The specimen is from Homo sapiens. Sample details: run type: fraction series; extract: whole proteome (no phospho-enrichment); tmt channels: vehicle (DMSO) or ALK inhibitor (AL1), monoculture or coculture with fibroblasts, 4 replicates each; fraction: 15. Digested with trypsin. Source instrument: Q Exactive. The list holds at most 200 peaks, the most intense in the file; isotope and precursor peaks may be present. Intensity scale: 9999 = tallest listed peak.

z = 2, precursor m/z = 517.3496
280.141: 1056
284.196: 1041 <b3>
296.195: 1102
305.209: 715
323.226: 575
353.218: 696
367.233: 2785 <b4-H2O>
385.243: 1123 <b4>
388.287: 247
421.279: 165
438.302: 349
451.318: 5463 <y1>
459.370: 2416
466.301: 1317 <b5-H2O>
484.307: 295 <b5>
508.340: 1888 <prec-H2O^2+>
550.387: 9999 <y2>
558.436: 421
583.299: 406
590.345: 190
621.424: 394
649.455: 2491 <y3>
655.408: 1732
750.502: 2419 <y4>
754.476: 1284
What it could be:
- AVLTVVK[TMTpro]: high
Mods: a TMTpro tag on K7; Formula: C42[13C]7H89N9[15N]2O12; Theoretical neutral mass: 1032.6868 Da; Precursor error: -2.1 ppm; Intensity explained: 71%; Bond coverage: 4 of 6; Taxon: Homo sapiens; Observed mass: 1032.685 Da